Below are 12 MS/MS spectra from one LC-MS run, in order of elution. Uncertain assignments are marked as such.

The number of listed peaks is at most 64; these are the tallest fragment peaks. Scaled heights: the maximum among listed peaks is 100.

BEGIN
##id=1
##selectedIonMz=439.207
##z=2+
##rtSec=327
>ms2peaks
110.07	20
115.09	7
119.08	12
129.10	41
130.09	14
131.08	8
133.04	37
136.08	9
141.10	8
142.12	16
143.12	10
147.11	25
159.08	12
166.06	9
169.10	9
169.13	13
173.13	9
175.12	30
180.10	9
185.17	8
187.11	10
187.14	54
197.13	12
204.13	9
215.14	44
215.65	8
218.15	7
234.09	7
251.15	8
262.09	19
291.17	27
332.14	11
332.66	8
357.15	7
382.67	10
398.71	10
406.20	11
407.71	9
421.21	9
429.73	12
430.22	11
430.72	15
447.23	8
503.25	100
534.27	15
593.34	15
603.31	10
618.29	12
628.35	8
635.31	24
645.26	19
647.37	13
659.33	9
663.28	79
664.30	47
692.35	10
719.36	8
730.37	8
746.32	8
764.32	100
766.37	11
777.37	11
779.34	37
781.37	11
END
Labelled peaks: [(147.11, "y1 +K"), (291.17, "y3 +GS"), (406.20, "y4 +D"), (503.25, "y5 +P"), (663.28, "y6 +C[Carbamidomethyl]"), (332.14, "y6²⁺"), (764.32, "y7 +T"), (382.67, "y7²⁺"), (215.14, "b2 +IT"), (129.10, "y1-H2O"), (130.09, "y1-NH3"), (645.26, "y6-H2O"), (746.32, "y7-H2O"), (197.13, "b2-H2O"), (357.15, "b3-H2O"), (187.14, "a2"), (234.09, "int TC[Carbamidomethyl]-CO"), (262.09, "int TC[Carbamidomethyl]"), (133.04, "imm. C(cam)")]
Proposed peptide: ITC[Carbamidomethyl]PDGSK, probability 99%
Cleavages seen: 6 of 7 | Order taken from the database: G6-S7

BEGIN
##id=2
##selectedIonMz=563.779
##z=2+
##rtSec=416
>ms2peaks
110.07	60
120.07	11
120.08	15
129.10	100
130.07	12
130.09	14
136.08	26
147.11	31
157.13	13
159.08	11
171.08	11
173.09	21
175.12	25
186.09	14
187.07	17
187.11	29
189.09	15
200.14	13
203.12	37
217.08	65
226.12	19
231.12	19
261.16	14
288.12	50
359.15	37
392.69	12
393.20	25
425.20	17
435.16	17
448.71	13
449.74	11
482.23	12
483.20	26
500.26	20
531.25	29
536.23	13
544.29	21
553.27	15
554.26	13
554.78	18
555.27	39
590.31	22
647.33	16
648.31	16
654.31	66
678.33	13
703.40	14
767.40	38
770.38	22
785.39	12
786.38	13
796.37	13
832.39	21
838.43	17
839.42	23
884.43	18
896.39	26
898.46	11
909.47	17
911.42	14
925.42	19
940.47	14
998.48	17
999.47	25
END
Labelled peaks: [(147.11, "y1 +K"), (482.23, "y4 +TM[Oxidation]S"), (553.27, "y5 +A"), (654.31, "y6 +T"), (767.40, "y7 +I"), (838.43, "y8 +A"), (909.47, "y9 +A"), (217.08, "b2 +TD"), (288.12, "b3 +A"), (359.15, "b4 +A"), (129.10, "y1-H2O"), (130.09, "y1-NH3"), (536.23, "y5-NH3"), (590.31, "y6-CH4SO"), (703.40, "y7-CH4SO"), (555.27, "b6-H2O"), (189.09, "a2")]
Proposed peptide: TDAAITATM[Oxidation]SK as its M+1 isotope, probability 99%
Cleavages seen: 7 of 10 | Order taken from the database: T1-D2, T8-S10

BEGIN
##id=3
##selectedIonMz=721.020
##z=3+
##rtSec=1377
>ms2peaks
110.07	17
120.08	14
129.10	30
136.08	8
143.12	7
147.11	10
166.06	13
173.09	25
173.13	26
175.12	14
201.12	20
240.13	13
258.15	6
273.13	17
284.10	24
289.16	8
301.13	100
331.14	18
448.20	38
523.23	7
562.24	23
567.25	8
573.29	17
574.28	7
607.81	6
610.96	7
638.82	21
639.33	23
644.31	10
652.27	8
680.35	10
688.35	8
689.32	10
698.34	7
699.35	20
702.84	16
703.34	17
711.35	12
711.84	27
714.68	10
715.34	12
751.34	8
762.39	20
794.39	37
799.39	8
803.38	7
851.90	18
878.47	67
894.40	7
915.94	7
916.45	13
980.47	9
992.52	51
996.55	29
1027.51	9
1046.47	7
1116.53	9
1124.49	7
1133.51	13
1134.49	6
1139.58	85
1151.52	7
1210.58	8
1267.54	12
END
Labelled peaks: [(175.12, "y1 +R"), (652.27, "y6"), (751.34, "y7 +V"), (1046.47, "y10 +GTH"), (1133.51, "y11 +S"), (567.25, "y11²⁺"), (680.35, "y13²⁺ +LL"), (794.39, "y15²⁺ +PM"), (851.90, "y16²⁺ +D"), (915.94, "y17²⁺ +K"), (980.47, "y18²⁺ +E"), (201.12, "b2 +SL"), (573.29, "b5 +EKD"), (762.39, "y15-CH4SO²⁺"), (173.13, "a2"), (699.35, "precursor-CH4SO³⁺"), (714.68, "precursor-H2O³⁺"), (110.07, "imm. H")]
Proposed peptide: SLEKDPMLLSGTHVM[Oxidation]EGSGR as its M+1 isotope, probability 99%
Cleavages seen: 10 of 19 | Order taken from the database: S1-L2, P6-M7, G11-H13, M15-G19

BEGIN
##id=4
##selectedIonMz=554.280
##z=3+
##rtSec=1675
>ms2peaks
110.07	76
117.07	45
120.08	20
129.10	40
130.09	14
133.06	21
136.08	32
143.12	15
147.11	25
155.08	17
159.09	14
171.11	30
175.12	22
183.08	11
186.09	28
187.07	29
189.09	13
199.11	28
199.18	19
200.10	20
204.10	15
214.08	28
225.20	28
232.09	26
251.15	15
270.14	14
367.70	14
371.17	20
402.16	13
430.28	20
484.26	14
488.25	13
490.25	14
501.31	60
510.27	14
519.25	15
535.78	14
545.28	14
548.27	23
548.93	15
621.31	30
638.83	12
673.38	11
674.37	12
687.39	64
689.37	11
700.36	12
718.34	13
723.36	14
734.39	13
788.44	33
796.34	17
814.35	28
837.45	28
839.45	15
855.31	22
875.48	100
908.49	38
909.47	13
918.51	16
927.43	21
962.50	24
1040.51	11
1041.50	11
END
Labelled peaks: [(133.06, "y1 +N"), (371.17, "y3 +HT"), (186.09, "y3²⁺"), (484.26, "y4 +L"), (621.31, "y5 +H"), (734.39, "y6 +I"), (367.70, "y6²⁺"), (200.10, "b2 +AQ"), (814.35, "b7"), (927.43, "b8 +I"), (1040.51, "b9 +I"), (183.08, "b2-NH3"), (796.34, "b7-H2O"), (548.27, "precursor-H2O³⁺"), (110.07, "imm. H"), (120.08, "imm. F")]
Proposed peptide: AQNHFDTIIHLHTN, probability 99%
Cleavages seen: 7 of 13 | Order taken from the database: A1-Q2, N3-T7, H12-T13

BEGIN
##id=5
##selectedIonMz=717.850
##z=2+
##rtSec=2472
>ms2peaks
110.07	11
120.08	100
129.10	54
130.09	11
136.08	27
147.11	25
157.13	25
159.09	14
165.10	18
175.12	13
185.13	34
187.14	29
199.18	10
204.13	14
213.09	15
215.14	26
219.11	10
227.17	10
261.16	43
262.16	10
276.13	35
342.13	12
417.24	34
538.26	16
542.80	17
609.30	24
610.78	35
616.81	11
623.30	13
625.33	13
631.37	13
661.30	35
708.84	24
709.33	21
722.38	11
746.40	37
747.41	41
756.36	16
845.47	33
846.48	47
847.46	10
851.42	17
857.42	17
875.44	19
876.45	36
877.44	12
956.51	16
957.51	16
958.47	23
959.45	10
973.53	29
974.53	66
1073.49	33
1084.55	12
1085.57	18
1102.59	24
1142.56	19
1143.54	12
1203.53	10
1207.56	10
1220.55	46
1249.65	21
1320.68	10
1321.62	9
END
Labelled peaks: none made
Proposed peptide: unidentified

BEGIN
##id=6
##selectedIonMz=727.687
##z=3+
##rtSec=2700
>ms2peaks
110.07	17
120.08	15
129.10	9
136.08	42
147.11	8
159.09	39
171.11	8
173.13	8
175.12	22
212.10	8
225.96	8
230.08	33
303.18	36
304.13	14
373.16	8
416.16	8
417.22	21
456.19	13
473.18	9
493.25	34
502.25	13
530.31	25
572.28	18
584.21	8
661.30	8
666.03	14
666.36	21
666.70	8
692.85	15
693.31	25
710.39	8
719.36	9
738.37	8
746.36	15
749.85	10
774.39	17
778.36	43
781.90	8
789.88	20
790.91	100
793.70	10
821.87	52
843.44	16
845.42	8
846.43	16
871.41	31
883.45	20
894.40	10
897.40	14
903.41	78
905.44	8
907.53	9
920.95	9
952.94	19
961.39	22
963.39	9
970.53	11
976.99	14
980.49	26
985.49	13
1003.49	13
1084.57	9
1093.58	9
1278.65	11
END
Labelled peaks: [(175.12, "y1 +R"), (303.18, "y2 +Q"), (572.28, "y5 +GPD"), (843.44, "y8 +SAI"), (980.49, "y9 +H"), (1093.58, "y10 +L"), (692.85, "y12²⁺ +YQ"), (790.91, "y14²⁺ +PV"), (883.45, "y16²⁺ +GQ"), (230.08, "b2 +NN[Deamidated]"), (416.16, "b3 +W"), (473.18, "b4 +G"), (781.90, "y14-H2O²⁺"), (846.43, "y15-NH3²⁺"), (584.21, "b5-NH3"), (661.30, "b11-NH3²⁺"), (110.07, "imm. H"), (136.08, "imm. Y"), (159.09, "imm. W")]
Proposed peptide: NN[Deamidated]WGQPVYQLHSAIGPDQR, probability 55%; else N[Deamidated]NWGQPVYQLHSAIGPDQR, probability 40%

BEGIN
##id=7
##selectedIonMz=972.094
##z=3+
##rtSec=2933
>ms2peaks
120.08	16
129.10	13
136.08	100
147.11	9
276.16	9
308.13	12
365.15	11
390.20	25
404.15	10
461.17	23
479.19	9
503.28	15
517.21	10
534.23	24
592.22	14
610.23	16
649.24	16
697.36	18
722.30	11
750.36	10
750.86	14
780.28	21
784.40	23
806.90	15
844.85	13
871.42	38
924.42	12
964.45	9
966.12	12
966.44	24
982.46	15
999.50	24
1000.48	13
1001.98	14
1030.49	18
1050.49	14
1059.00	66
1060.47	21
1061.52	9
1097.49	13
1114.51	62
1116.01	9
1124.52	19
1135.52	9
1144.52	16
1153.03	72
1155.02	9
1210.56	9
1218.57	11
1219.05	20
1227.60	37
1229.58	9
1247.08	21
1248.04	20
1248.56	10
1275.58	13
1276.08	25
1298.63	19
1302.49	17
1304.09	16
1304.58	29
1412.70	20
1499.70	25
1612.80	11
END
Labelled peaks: [(147.11, "y1 +K"), (276.16, "y2 +E"), (390.20, "y3 +N"), (503.28, "y4 +L"), (697.36, "y6 +GH"), (784.40, "y7 +S"), (871.42, "y8 +S"), (999.50, "y9 +Q"), (1114.51, "y10 +D"), (1227.60, "y11 +L"), (1298.63, "y12 +A"), (1412.70, "y13 +N"), (1499.70, "y14 +S"), (750.36, "y14²⁺"), (1612.80, "y15 +L"), (806.90, "y15²⁺"), (1001.98, "y19²⁺"), (1030.49, "y20²⁺ +G"), (1059.00, "y21²⁺ +G"), (1124.52, "y22²⁺ +M"), (1153.03, "y23²⁺ +G"), (1218.57, "y24²⁺ +M"), (1247.08, "y25²⁺ +G"), (1275.58, "y26²⁺ +G"), (1304.09, "y27²⁺ +G"), (308.13, "b3 +SGY"), (365.15, "b4 +G"), (479.19, "b6 +GG"), (610.23, "b7 +M"), (1302.49, "b15"), (129.10, "y1-H2O"), (982.46, "y9-NH3"), (1097.49, "y10-NH3"), (1210.56, "y11-NH3"), (1050.49, "y21-NH3²⁺"), (1116.01, "y22-NH3²⁺"), (1144.52, "y23-NH3²⁺"), (404.15, "b5-H2O"), (461.17, "b6-H2O"), (592.22, "b7-H2O"), (649.24, "b8-H2O"), (780.28, "b9-H2O"), (120.08, "imm. F"), (136.08, "imm. Y"), (750.86, "y14²⁺ iso1"), (1276.08, "y26²⁺ iso1"), (1304.58, "y27²⁺ iso1")]
Proposed peptide: SGYGGGMGMGGGGFELSNALDQSSGHLNEK, probability 99%
Cleavages seen: 23 of 29 | Order taken from the database: S1-Y3, G12-E15, G25-H26

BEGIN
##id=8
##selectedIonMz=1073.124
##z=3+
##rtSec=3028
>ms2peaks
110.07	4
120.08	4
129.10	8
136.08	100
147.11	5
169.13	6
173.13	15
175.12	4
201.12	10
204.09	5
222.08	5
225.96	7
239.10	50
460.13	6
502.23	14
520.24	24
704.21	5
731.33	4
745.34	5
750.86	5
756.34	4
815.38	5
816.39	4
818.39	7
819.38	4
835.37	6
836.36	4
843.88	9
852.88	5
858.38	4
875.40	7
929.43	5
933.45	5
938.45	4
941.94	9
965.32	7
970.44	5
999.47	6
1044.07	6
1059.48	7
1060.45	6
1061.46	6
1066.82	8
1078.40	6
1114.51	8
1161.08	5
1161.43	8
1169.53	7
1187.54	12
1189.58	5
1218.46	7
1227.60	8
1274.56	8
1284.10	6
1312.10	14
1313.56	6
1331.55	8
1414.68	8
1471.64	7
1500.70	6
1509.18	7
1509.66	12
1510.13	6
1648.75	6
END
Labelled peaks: [(239.10, "y2 +YG"), (520.24, "b5"), (731.33, "b8 +PGG"), (875.40, "b10 +SG"), (1059.48, "b12 +PS"), (1187.54, "b13 +Q"), (1274.56, "b14 +S"), (502.23, "b5-H2O"), (1169.53, "b13-H2O"), (1313.56, "b15-H2O"), (1471.64, "b17-H2O"), (460.13, "int DNDD"), (120.08, "imm. F"), (136.08, "imm. Y")]
Proposed peptide: FPSSTPGGSGPSQSGGTGTGPVFNEDNDDDLYG as its M+1 isotope, probability 55%; else something unlisted, probability 45%

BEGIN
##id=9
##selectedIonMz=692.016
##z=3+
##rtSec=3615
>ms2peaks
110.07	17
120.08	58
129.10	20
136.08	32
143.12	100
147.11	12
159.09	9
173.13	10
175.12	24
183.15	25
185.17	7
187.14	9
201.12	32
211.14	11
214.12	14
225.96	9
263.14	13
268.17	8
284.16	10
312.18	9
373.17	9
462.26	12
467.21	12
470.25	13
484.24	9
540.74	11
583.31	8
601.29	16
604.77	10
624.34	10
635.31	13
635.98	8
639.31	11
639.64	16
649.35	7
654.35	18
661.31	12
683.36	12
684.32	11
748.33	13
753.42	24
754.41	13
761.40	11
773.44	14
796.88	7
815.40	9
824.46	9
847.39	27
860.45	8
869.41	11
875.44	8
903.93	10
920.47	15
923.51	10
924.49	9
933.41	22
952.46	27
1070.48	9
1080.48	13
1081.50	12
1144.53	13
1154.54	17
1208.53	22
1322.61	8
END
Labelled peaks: [(175.12, "y1 +R"), (312.18, "y2 +H"), (470.25, "y4 +SA"), (601.29, "y5 +M"), (748.33, "y6 +M[Oxidation]"), (933.41, "y8 +GQ"), (467.21, "y8²⁺"), (1080.48, "y9 +F"), (540.74, "y9²⁺"), (1208.53, "y11 +GA"), (604.77, "y11²⁺"), (661.31, "y12²⁺ +I"), (796.88, "y15²⁺ +GDV"), (847.39, "y16²⁺ +T"), (903.93, "y17²⁺ +I"), (952.46, "y18²⁺ +P"), (635.31, "y18³⁺"), (268.17, "b2 +[Carbamidomethyl]-LP"), (654.35, "b6"), (753.42, "b7 +V"), (923.51, "b9 +IG"), (684.32, "y6-CH4SO"), (869.41, "y8-CH4SO"), (1144.53, "y11-CH4SO"), (815.40, "y16-CH4SO²⁺"), (143.12, "a1"), (183.15, "int PI-CO"), (211.14, "int PI"), (373.17, "int TGDV"), (484.24, "int PITGD"), (583.31, "int PITGDV"), (110.07, "imm. H"), (120.08, "imm. F")]
Proposed peptide: [Carbamidomethyl]-LPITGDVIGAFGQM[Oxidation]MSAHR, probability 85%; else something unlisted, probability 15%
Cleavages seen: 15 of 18 | Order taken from the database: G5-D6, G12-Q13, S16-A17

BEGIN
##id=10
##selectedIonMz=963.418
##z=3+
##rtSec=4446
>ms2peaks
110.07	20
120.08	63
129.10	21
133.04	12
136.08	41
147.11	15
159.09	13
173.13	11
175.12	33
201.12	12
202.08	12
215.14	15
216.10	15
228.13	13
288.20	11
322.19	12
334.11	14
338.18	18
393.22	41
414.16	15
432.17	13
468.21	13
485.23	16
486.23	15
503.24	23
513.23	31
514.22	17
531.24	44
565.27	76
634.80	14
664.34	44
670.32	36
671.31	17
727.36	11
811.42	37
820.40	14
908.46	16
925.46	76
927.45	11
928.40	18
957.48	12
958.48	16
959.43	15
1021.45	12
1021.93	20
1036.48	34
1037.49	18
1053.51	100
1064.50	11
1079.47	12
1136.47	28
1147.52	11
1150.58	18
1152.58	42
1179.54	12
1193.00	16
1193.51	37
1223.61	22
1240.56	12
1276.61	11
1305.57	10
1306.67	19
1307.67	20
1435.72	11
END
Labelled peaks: [(175.12, "y1 +R"), (322.19, "y2 +F"), (393.22, "y3 +A"), (565.27, "y5 +GD"), (664.34, "y6 +V"), (811.42, "y7 +F"), (925.46, "y8 +N"), (1053.51, "y9 +Q"), (1152.58, "y10 +V"), (1223.61, "y11 +A"), (432.17, "b4"), (531.24, "b5 +V"), (1036.48, "y9-NH3"), (959.43, "y17-NH3²⁺"), (414.16, "b4-H2O"), (513.23, "b5-H2O"), (514.22, "b5-NH3"), (503.24, "a5"), (202.08, "int SN"), (216.10, "int GSA"), (228.13, "int VQ"), (334.11, "int ADM[Oxidation]"), (120.08, "imm. F"), (133.04, "imm. C(cam)"), (136.08, "imm. Y")]
Proposed peptide: ETSNVYDGSAFC[Carbamidomethyl]ADM[Oxidation]AVQNFVGDAFR as its M+1 isotope, probability 90%
Cleavages seen: 12 of 25 | Order taken from the database: E1-N4, Y6-M15, G22-D23

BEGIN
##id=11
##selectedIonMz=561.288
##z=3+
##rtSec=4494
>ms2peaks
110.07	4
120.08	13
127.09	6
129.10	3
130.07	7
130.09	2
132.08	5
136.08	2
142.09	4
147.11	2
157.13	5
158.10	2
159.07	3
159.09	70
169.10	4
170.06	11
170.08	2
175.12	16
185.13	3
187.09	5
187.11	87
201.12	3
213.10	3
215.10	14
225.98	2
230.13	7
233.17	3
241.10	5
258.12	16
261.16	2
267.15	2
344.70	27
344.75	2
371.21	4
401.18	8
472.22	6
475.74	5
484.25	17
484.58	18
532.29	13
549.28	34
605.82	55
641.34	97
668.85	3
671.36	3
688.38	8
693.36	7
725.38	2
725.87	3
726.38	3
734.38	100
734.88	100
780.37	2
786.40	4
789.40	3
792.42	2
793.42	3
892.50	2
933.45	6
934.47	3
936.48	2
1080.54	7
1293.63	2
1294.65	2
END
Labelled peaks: [(175.12, "y1 +R"), (532.29, "y4 +PPY"), (688.38, "y5 +R"), (344.70, "y5²⁺"), (475.74, "y7²⁺ +FD"), (549.28, "y8²⁺ +F"), (605.82, "y9²⁺ +I"), (641.34, "y10²⁺ +A"), (734.38, "y11²⁺ +W"), (215.10, "b2 +DV"), (401.18, "b3 +W"), (472.22, "b4 +A"), (671.36, "y5-NH3"), (786.40, "y6-NH3"), (933.45, "y7-NH3"), (1080.54, "y8-NH3"), (725.38, "y11-H2O²⁺"), (725.87, "y11-NH3²⁺"), (187.11, "a2"), (157.13, "int AI-CO"), (185.13, "int AI"), (230.13, "int WA-CO"), (233.17, "int IF-CO"), (258.12, "int WA"), (261.16, "int IF"), (371.21, "int WAI"), (120.08, "imm. F"), (136.08, "imm. Y"), (159.09, "imm. W"), (734.88, "y11²⁺ iso1")]
Proposed peptide: DVWAIFFDRPPYR, probability 99%
Cleavages seen: 8 of 12 | Order taken from the database: D1-V2, F7-D8, P10-Y12

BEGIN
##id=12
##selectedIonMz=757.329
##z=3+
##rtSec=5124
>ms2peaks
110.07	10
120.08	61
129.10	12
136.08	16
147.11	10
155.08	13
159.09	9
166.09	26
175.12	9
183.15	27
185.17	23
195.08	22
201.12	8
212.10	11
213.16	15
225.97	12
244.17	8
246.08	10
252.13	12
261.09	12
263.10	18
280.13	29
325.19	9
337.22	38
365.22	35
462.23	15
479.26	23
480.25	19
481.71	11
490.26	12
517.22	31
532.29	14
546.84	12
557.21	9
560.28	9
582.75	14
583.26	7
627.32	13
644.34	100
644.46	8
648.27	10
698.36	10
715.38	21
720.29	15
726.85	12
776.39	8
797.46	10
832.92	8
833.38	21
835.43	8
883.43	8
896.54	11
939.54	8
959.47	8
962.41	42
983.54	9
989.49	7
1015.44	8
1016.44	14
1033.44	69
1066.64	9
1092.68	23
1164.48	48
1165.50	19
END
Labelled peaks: [(166.09, "y1 +F"), (280.13, "y2 +N"), (490.26, "y4 +PI"), (644.34, "y6 +PG"), (715.38, "y7 +A"), (212.10, "b2 +NP"), (557.21, "b5 +TDE"), (720.29, "b6 +Y"), (833.38, "b7 +L"), (962.41, "b8 +E"), (1033.44, "b9 +A"), (1164.48, "b10 +M"), (263.10, "y2-NH3"), (627.32, "y6-NH3"), (698.36, "y7-NH3"), (195.08, "b2-NH3"), (1015.44, "b9-H2O"), (1016.44, "b9-NH3"), (155.08, "int PG"), (252.13, "int PGP"), (261.09, "int ME"), (325.19, "int PIN"), (365.22, "int PGPI"), (479.26, "int PGPIN"), (120.08, "imm. F"), (136.08, "imm. Y")]
Proposed peptide: NPTDEYLEAMMMEAPGPINF, probability 99%
Cleavages seen: 12 of 19 | Order taken from the database: N1-P2, T3-E5, M11-E13, P15-G16, P17-I18

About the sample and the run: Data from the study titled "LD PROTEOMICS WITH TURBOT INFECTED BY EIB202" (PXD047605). The sample was prepared from Scophthalmus maximus. Sample details: material: liver lipid droplets; time: 48 hours post-injection; treatment: PBS injection (control). The protease used was trypsin. These are HCD spectra acquired on Q Exactive HF.